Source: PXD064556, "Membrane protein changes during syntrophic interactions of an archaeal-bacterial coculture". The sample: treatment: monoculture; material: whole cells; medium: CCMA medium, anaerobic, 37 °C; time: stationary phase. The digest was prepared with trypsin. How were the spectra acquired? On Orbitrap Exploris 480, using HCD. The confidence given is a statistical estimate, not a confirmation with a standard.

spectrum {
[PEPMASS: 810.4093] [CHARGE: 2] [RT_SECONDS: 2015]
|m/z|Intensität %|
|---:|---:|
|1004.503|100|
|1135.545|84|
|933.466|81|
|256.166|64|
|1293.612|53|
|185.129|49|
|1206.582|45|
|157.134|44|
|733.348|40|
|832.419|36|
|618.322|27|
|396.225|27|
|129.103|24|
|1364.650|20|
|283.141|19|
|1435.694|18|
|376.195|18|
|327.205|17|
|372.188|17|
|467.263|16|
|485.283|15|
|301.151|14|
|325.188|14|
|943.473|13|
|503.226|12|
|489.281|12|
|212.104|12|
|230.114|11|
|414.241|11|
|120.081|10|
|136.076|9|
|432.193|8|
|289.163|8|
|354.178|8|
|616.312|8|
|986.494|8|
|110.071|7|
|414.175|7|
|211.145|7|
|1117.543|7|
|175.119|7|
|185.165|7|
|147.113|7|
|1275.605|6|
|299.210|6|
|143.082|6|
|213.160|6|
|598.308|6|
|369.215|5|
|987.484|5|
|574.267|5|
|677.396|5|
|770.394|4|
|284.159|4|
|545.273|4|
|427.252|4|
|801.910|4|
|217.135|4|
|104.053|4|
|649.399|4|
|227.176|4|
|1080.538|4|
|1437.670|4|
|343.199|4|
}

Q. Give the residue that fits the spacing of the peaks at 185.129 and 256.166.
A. It works out to 71.037, which fits alanine (A) (residue mass 71.037).

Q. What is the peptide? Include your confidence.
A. {"AIAASAMATVDELSGGR": "99%"}

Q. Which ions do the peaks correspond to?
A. y1 175.119, y3 289.163, y4 376.195, y5 489.281, y6 618.322, y7 733.348, y8 832.419, y9 933.466, y10 1004.503, y11 1135.545, y12 1206.582, y13 1293.612, y14 1364.650, y15 1435.694, b2 185.129, b3 256.166, b4 327.205, b7 616.312, y10-H2O 986.494, y10-NH3 987.484, y11-H2O 1117.543, y13-H2O 1275.605, b5-H2O 396.225, b6-H2O 467.263, b7-H2O 598.308, b9-H2O 770.394, a2 157.134, a4 299.210, internal-AA 143.082, internal-AAS-H2O 212.104, internal-AAS 230.114, internal-AASA 301.151, internal-IAAS 343.199, immonium M 104.053